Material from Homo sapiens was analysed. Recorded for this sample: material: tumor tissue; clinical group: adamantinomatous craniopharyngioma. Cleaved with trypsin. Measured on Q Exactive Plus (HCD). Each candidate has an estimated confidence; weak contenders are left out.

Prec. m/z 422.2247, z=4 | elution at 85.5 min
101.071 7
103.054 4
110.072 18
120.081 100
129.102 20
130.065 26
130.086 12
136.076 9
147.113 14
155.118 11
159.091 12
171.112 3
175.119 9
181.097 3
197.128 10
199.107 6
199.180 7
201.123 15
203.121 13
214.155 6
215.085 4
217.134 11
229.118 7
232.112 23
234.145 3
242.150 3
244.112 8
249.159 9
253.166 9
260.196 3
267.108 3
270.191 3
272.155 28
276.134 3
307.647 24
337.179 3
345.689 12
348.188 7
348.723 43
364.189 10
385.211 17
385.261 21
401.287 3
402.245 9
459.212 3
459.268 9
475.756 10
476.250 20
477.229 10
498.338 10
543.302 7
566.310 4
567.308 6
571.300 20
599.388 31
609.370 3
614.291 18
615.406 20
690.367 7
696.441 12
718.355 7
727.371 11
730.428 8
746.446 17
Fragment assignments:
Q immonium 101.071
H immonium 110.072
F immonium 120.081
y1-H2O+ 129.102
y1-NH3+ 130.086
y1+ 147.113
W immonium 159.091
y2+ 234.145
b2-NH3+ 253.166
b2+ 270.191
y5++ 307.647
y3+ 348.188
y6++ 364.189
y4-H2O+ 459.212
y8-H2O++ 475.756
y8-NH3++ 476.250
y4+ 477.229
a4+ 543.302
b4+ 571.300
y5+ 614.291
a5+ 690.367
b5+ 718.355
y6+ 727.371
Top candidate: LRDWFQLLHENSK
Confidence in the match: firm
Lower-ranked matches: -
Mods: none
Matched intensity: 44%
Cleavages seen: 9 of 12
Protein match: Testican-2 (SPOCK2, Q92563)
Protein positions: 211-223
Residues whose order the peaks leave open: L1-R2, D3-W4, Q6-L7